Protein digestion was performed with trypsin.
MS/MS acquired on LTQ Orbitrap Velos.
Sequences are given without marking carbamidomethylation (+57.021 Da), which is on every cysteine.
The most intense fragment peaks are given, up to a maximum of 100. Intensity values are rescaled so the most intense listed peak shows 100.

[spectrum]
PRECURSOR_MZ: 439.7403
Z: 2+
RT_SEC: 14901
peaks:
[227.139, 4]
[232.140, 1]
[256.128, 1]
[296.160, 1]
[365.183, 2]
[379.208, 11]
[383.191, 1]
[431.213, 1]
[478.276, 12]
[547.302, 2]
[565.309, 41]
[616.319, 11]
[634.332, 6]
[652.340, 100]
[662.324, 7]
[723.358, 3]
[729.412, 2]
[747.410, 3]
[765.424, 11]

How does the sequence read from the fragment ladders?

The neutral mass of the precursor (m/z 439.7403, 2+) is 877.466 Da.

y series, C-terminal end first, starting from the mass of water plus a proton (19.018):
y2 232.140: +213.122 = a mass that would fit G + R, or N + V
y3 379.208: +147.068 = F
y4 478.276: +99.068 = V
y5 565.309: +87.033 = S
y6 652.340: +87.031 = S
y7 765.424: +113.084 = L/I
From the last y ion to the whole peptide (MH+): 113.05 = A with the terminal +42.01

The steps fix [+42.0106]-ALSSVF[213.122], where a mass stands for residues that they leave open. Mass does not tell L from I, so L stands for either.

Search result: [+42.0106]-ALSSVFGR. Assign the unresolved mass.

GR weighs 213.123, for the gap of 213.122.
The whole peptide comes to 877.466 Da, against 877.466 measured.

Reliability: 99%
Fragment annotation:
y2	232.140
y3	379.208
y4	478.276
y5	565.309
y6	652.340
y7	765.424
b2	227.139
y5-H2O	547.302
y6-H2O	634.332
y7-H2O	747.410
b3-H2O	296.160
b4-H2O	383.191